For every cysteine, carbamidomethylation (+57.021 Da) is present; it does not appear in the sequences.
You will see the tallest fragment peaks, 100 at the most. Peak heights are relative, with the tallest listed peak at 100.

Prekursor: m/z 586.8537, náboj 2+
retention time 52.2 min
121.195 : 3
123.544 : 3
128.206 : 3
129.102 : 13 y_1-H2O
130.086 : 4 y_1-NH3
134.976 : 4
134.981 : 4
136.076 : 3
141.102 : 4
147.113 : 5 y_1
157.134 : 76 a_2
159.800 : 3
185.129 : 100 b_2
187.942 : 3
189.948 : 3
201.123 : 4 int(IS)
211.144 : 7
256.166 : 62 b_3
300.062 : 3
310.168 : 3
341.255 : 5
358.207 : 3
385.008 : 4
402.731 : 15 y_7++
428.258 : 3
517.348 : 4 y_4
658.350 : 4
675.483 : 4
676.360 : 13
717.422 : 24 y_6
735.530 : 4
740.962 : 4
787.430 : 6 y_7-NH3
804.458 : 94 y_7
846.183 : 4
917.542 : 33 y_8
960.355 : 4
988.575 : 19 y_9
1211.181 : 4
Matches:
1) LAAISEATRLK (near certain)
Modifications: none
Molecular formula: C51H93N15O16
Share of listed intensity explained: 82%
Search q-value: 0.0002
Protein: Plectin (Plec, Q9QXS1)
Residues: 1984-1994
Measured neutral mass: 1171.693 Da
Residues whose order the peaks leave open: L1-A2, E6-A7, T8-L10

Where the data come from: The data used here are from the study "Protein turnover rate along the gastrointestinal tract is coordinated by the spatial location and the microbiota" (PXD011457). Taxonomy: Mus musculus. Experimental condition: fraction: SAX fraction pH 11. Cleavage enzyme: trypsin. Spectra were acquired by HCD fragmentation.